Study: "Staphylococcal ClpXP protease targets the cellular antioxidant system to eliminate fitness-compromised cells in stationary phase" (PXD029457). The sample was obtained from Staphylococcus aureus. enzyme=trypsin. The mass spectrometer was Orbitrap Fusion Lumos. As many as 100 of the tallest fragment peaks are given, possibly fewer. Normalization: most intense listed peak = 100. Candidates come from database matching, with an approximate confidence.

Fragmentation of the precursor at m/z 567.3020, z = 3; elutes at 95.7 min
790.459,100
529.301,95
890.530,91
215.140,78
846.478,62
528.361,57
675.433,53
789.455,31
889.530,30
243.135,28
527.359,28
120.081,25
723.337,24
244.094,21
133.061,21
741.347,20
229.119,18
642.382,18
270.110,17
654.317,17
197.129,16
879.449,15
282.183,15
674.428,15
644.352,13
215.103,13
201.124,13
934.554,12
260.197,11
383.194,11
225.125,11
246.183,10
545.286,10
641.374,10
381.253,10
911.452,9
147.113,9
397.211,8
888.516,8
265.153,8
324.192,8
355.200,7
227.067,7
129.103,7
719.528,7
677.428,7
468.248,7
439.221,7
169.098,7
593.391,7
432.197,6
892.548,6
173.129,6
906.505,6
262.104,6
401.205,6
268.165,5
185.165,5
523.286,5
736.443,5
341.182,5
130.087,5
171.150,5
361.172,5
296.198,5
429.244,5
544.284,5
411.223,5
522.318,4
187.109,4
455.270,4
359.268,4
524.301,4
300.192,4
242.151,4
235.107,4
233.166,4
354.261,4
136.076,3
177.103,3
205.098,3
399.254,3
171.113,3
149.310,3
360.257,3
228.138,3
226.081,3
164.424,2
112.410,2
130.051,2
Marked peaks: 147.113 [y1]; 260.197 [y2]; 529.301 [y5]; 265.153 [y5^2]; 642.382 [y6]; 789.455 [y7]; 846.478 [y8]; 169.098 [b2]; 268.165 [b3]; 397.211 [b4]; 468.248 [b5]; 654.317 [b7]; 741.347 [b8]; 911.452 [b10]; 129.103 [y1-H2O]; 130.087 [y1-NH3]; 723.337 [b8-H2O]; 270.110 [internal-PGD]; 383.194 [internal-LPGD]; 120.081 [imm F]
Best match: PAVEAGESLGFLPGDLK (confidence 0.99)
Modifications: none | Formula: C77H122N18O25 | Calculated mass: 1698.8829 Da | Precursor mass error: +0.8 ppm | Matched intensity: 31% | Backbone bonds with an ion: 12 of 16 | From protein: PhoH-like protein (ybeZ, W8UXD9) | Position in protein: 164-180 | Measured neutral mass: 1698.884 Da | Order taken from the database: P1-A2, G6-E7, P13-D15